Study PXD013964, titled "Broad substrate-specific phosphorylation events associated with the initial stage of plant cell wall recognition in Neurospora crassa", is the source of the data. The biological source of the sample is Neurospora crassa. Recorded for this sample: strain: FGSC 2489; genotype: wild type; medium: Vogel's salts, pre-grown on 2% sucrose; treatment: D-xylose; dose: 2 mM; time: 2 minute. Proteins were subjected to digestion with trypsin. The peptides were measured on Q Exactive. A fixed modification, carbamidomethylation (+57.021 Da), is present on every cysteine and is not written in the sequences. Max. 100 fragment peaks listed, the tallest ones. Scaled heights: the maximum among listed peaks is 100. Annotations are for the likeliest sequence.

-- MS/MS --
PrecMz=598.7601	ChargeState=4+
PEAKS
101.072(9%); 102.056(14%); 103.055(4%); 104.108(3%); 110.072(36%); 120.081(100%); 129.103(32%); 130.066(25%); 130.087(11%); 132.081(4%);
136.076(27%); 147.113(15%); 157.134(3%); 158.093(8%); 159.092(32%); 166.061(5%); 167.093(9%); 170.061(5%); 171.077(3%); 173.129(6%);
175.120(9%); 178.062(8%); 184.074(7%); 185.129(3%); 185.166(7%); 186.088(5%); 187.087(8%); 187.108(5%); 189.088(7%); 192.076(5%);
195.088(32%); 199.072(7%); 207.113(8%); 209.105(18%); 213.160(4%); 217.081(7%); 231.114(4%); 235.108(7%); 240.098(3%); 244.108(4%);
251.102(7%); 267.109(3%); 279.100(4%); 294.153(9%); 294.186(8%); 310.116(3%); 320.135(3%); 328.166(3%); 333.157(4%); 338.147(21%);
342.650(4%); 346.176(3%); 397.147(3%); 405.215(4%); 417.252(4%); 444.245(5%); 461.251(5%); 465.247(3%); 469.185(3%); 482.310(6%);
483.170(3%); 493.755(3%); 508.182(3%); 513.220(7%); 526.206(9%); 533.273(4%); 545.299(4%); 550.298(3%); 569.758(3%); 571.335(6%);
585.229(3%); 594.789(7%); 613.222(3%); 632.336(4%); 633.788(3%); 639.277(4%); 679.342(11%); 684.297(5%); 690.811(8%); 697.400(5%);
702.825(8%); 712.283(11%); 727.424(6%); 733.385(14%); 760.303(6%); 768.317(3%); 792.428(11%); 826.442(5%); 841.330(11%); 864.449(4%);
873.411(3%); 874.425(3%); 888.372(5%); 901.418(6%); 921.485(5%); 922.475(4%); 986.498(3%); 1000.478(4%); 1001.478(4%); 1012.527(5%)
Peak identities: 147.113 -> y1+ +K, 294.186 -> y2+ +F, 550.298 -> y4+ +QQ, 679.342 -> y5+ +E, 792.428 -> y6+ +I, 465.247 -> y7++ +H, 986.498 -> y8+ +G, 493.755 -> y8++, 594.789 -> y10++ +SD, 702.825 -> y12++ +SE, 209.105 -> b2+ +AH, 338.147 -> b3+ +E, 469.185 -> b4+ +M, 526.206 -> b5+ +G, 712.283 -> b6+ +W, 841.330 -> b7+ +E, 129.103 -> y1-H2O+, 130.087 -> y1-NH3+, 405.215 -> y3-NH3+, 533.273 -> y4-NH3+, 320.135 -> b3-H2O+, 684.297 -> a6+, 167.093 -> internal-GH-CO, 189.088 -> internal-SE-CO, 195.088 -> internal-GH, 199.072 -> internal-SE-H2O, 207.113 -> internal-FS-CO, 217.081 -> internal-SE, 235.108 -> internal-FS, 244.108 -> internal-GW, 267.109 -> internal-HE, 310.116 -> internal-DGH, 397.147 -> internal-SDGH, 101.072 -> imm(Q), 102.056 -> imm(E), 110.072 -> imm(H), 120.081 -> imm(F), 159.092 -> imm(W)
Proposed sequence: AHEMGWEFSESDGHIEQQFK
How sure: 99%
Calculated mass: 2391.0226 Da
Error: -4.7 ppm
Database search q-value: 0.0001
Organism: Neurospora crassa
Neutral mass: 2391.011 Da
Stretches of unproven order: A1-H2, S9-E10, S11-D12